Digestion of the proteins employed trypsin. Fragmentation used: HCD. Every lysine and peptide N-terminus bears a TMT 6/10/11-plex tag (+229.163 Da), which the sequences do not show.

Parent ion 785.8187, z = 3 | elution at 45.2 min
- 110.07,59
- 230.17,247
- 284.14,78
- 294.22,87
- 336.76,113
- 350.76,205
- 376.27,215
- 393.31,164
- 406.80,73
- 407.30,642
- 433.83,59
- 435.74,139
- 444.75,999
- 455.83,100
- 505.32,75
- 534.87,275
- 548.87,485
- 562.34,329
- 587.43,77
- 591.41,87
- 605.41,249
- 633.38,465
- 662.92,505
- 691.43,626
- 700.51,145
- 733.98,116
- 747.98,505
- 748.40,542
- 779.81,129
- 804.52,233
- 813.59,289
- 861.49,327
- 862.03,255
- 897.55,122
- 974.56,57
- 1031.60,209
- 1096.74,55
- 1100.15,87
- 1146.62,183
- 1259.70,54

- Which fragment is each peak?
  - y1 +K, 376.27
- y2 +E, 505.32
- y3 +G, 562.34
- y4 +A, 633.38
- y5 +D, 748.40
- y6 +L, 861.49
- y7 +L, 974.56
- y8 +G, 1031.60
- y9 +D, 1146.62
- y10 +I, 1259.70
- b1 +K, 587.43
- b1 2+, 294.22
- b2 +L, 700.51
- b2 2+, 350.76
- b3 +L, 813.59
- b3 2+, 407.30
- b4 2+ +P, 455.83
- b5 +W, 1096.74
- b5 2+, 548.87
- b6 2+ +I, 605.41
- b7 2+ +D, 662.92
- b8 2+ +G, 691.43
- b9 2+ +L, 747.98
- b10 2+ +L, 804.52
- b11 2+ +D, 862.03
- b12 2+ +A, 897.55
- precursor-H2O 3+, 779.81
- internal PW, 284.14
- intact tag, 230.17

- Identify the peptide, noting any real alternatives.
  #1 KLLPWIDGLLDAGEK, probability 0.99